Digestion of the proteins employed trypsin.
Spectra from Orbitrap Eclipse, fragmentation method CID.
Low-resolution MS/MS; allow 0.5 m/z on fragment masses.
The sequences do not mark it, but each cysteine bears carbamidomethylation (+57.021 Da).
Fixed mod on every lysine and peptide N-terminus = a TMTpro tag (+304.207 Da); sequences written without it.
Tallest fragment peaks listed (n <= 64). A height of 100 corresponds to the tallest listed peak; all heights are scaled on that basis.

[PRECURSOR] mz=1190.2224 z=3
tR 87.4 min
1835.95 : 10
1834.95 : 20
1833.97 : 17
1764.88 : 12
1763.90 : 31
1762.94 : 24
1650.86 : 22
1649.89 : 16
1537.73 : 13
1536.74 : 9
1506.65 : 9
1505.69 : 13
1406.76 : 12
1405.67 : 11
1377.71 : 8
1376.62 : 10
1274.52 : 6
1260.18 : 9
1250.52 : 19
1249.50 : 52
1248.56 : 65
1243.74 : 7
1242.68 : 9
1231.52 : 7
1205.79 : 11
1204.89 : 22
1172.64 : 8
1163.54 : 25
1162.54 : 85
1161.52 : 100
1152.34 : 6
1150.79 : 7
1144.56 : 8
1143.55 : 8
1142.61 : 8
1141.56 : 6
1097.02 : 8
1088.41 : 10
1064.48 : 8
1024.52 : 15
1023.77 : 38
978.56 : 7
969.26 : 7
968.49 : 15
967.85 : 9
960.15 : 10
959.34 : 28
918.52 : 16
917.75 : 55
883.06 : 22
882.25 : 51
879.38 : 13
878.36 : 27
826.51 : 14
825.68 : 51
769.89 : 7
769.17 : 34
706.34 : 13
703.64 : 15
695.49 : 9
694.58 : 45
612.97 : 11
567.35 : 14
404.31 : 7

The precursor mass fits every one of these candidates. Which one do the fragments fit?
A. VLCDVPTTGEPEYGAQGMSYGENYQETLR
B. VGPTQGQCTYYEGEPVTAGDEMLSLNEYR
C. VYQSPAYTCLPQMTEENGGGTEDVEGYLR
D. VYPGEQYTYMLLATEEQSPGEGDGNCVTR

D, namely VYPGEQYTYMLLATEEQSPGEGDGNCVTR. Matched b and y ions by option: 4 for A, 3 for B, 4 for C and 19 for D.

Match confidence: high
Labelled peaks:
m/z 404.31: b1
m/z 567.35: b2
m/z 706.34: y6
m/z 769.17: b10++
m/z 825.68: b11++
m/z 878.36: y8
m/z 879.38: y8 M+1
m/z 882.25: b12++
m/z 917.75: b13++
m/z 968.49: b14++
m/z 978.56: b6
m/z 1023.77: b15-H2O++
m/z 1064.48: y10
m/z 1097.02: b16++
m/z 1141.56: b7
m/z 1143.55: y11-H2O
m/z 1152.34: b17-H2O++
m/z 1161.52: y11
m/z 1162.54: y11 M+1
m/z 1204.89: b18++
m/z 1231.52: y12-NH3
m/z 1242.68: b8
m/z 1243.74: b8 M+1
m/z 1248.56: y12
m/z 1249.50: y12 M+1
m/z 1376.62: y13
m/z 1377.71: y13 M+1
m/z 1405.67: b9
m/z 1406.76: b9 M+1
m/z 1505.69: y14
m/z 1506.65: y14 M+1
m/z 1536.74: b10
m/z 1649.89: b11
m/z 1762.94: b12
m/z 1763.90: b12 M+1
m/z 1833.97: b13
m/z 1834.95: b13 M+1